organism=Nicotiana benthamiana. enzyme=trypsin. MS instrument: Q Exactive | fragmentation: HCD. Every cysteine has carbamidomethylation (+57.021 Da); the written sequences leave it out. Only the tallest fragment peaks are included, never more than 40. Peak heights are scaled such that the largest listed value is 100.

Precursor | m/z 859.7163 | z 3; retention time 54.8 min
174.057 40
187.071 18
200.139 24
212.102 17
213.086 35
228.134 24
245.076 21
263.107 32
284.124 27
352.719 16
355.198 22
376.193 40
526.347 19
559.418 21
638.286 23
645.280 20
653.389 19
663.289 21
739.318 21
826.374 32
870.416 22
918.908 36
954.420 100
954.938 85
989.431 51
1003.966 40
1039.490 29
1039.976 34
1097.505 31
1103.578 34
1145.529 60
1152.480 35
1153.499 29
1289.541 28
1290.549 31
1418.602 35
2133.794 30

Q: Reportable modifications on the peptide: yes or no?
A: Yep: acetylation on the N-terminus.

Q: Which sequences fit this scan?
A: {"[Acetyl]-MNPDAVATAFVEHYYSTFDSNR": "almost certain, 99%"}

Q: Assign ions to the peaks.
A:
mz,ion
376.193,y3+
638.286,y5+
826.374,y7+
989.431,y8+
1152.480,y9+
1289.541,y10+
645.280,y10++
1418.602,y11+
918.908,y15++
954.420,y16++
1003.966,y17++
1039.490,y18++
1145.529,y20++
174.057,b1+
187.071,int(DA)
212.102,int(NP)
213.086,int(PD)
284.124,int(PDA)
1290.549,y10+ M+1

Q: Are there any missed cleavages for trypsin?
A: No.

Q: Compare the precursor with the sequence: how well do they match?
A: The calculated m/z equals 859.7165; accordingly, the error equals -0.3 ppm.

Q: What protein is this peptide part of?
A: Nuclear transport factor 2-like (LOC104211634, A0A1U7UXY2, Nicotiana sylvestris), residues 1 to 22; number of other genes with the same peptide: 2.